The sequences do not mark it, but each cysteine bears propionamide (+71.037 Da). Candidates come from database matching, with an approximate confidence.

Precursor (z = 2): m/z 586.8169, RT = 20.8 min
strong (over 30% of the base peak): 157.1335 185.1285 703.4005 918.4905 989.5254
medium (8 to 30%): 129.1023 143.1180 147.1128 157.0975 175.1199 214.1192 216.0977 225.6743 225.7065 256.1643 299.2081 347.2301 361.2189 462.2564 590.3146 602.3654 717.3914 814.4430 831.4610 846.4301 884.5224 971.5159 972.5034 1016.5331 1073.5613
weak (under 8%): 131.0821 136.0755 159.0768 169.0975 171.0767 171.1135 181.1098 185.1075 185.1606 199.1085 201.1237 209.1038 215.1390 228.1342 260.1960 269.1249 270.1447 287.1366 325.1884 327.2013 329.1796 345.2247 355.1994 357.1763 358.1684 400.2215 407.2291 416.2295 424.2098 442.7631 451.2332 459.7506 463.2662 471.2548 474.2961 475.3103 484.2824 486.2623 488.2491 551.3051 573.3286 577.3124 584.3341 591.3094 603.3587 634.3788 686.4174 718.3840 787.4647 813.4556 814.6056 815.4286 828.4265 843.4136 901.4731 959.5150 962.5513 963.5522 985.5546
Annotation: y1 175.12, y3 361.22, y4 474.30, y5 602.37, y6 717.39, y7 846.43, y8 959.52, y9 1016.53, y10 1073.56, b2 157.10, b3 214.12, b4 327.20, y7-H2O 828.43, y8-H2O++ 471.25, a2 129.10, a4 299.21
Suggested sequence: VGGLEDQLSVR
Confidence: very strong, 99%
Share of listed intensity explained: 19%
Cleavages seen: 9 of 10
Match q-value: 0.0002
Species: Mus musculus
Observed mass: 1171.619 Da
Stretches of unproven order: S9-V10

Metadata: The sample is from Mus musculus. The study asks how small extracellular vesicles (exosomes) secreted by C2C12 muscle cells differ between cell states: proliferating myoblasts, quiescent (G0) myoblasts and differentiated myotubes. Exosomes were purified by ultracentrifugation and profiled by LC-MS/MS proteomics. The sample: strain: C2C12A2 myoblast subclone; material: small extracellular vesicles (exosomes) from culture supernatant; extract: ultracentrifugation exosome pellet, SDS-PAGE in-gel trypsin digest. The digest was prepared with trypsin. The instrument in this experiment was Orbitrap Exploris 240; ions were fragmented by HCD.